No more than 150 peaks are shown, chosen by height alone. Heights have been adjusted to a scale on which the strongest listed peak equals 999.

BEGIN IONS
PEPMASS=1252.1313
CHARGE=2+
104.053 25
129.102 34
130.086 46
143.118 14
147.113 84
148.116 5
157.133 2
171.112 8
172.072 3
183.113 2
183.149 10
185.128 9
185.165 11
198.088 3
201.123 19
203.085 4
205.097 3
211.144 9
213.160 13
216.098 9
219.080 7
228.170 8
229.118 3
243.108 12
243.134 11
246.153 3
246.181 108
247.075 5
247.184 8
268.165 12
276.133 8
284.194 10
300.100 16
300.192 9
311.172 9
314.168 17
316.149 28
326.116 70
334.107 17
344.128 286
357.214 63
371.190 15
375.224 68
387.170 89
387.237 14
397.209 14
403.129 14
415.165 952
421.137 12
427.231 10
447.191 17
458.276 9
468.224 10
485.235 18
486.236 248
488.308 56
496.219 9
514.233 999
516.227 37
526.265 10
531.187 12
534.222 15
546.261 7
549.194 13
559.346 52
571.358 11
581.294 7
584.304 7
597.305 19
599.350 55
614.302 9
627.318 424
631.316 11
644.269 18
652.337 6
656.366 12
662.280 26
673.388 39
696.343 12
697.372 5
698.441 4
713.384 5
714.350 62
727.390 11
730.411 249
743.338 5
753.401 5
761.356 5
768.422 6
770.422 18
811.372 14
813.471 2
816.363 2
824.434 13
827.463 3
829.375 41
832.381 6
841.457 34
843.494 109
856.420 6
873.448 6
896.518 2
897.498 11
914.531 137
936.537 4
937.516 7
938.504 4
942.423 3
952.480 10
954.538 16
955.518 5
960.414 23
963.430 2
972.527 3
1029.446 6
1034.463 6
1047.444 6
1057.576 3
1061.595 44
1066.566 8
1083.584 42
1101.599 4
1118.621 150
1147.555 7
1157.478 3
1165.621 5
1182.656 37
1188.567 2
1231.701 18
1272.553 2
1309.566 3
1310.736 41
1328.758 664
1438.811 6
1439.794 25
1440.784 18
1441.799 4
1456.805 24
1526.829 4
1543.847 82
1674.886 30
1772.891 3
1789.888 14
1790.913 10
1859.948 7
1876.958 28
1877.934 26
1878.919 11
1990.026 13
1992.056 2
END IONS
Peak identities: 104.053: M immonium, 129.102: y1-H2O, 130.086: y1-NH3, 143.118: internal AV-CO, 147.113: y1, 148.116: y1 iso1, 157.133: internal AI-CO, 171.112: internal AV, 172.072: internal GN, 183.113: internal IS-H2O, 183.149: internal PL-CO, 185.128: internal AI, 185.165: internal VI-CO, 198.088: internal SQ-H2O, 201.123: internal IS, 203.085: internal MA, 205.097: internal GF, 211.144: internal PL, 213.160: internal VI, 216.098: internal SQ, 219.080: internal MS, 228.170: y2-H2O, 229.118: internal EV, 243.108: internal GNA, 243.134: internal LE, 246.181: y2, 247.075: internal DM, 247.184: y2 iso1, 268.165: internal PLG, 276.133: internal GFA, 300.192: internal VIS, 316.149: internal ISD, 326.116: b3-H2O, 334.107: internal SDM, 344.128: b3, 357.214: y3-H2O, 375.224: y3, 387.170: a4, 415.165: b4, 421.137: internal SDMS, 447.191: internal ISDM, 486.236: a5, 488.308: y4, 496.219: b5-H2O, 514.233: b5, 559.346: y5, 627.318: b6, 656.366: y6-NH3, 673.388: y6, 696.343: b7-H2O, 713.384: y7-NH3, 714.350: b7, 730.411: y7, 811.372: b8-H2O, 829.375: b8, 843.494: y8, 896.518: y9-H2O, 897.498: y9-NH3, 914.531: y9, 960.414: b9, 1029.446: b10-H2O, 1047.444: b10, 1061.595: y10, 1101.599: y11-NH3, 1118.621: y11, 1231.701: y12, 1272.553: b12, 1310.736: y13-H2O, 1328.758: y13, 1438.811: y14-H2O, 1439.794: y14-NH3, 1456.805: y14, 1526.829: y15-NH3, 1543.847: y15, 1674.886: y16, 1772.891: y17-NH3, 1876.958: y18, 1990.026: y19
Possible peptides:
1. (pyro)-QTMAVISDMSQPLGFAIGNALEVK, probability 99%
Modified residues: cyclisation to pyroglutamate on the N-terminus
Elemental formula: C110H179N27O35S2
Bond coverage: 21 of 23
Source protein: Pyrimidine-nucleoside phosphorylase (pdp, P39142)
Species: Bacillus subtilis

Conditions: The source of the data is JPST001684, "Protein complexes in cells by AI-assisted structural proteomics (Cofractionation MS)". The sample derives from Bacillus subtilis subsp. subtilis str. 168. The proteins had been digested by trypsin. Run on Q Exactive.